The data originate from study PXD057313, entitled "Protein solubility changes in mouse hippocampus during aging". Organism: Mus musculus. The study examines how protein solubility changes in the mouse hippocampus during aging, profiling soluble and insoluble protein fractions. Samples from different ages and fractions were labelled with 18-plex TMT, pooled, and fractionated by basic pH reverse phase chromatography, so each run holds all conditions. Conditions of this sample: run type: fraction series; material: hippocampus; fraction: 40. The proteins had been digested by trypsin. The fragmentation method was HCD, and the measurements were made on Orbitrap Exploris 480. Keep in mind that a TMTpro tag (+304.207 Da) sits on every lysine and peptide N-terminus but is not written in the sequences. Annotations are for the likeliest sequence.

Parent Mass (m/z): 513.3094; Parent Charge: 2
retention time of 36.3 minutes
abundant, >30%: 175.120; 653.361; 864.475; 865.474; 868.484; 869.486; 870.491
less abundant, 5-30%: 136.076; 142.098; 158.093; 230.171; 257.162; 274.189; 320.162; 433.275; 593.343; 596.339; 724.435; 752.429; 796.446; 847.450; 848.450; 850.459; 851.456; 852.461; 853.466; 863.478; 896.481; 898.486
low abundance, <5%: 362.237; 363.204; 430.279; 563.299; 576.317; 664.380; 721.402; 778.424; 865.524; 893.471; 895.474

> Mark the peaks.
175.12 = y1; 274.19 = y2; 430.28 = y4; 593.34 = y5; 664.38 = y6; 362.24 = b1; 433.28 = b2; 596.34 = b3; 653.36 = b4; 752.43 = b5; 158.09 = y1-NH3; 257.16 = y2-NH3; 576.32 = y5-NH3; 724.44 = a5; 320.16 = YGV internal; 136.08 = imm(Y)

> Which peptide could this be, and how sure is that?
GAYGVVR (confidence 99%)

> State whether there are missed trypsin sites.
Missed sites: 0.

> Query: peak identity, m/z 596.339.
mz=596.339; ion=b3; description=the first 3 residues (GAY), charge 1+

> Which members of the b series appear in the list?
b1, b2, b3, b4 and b5.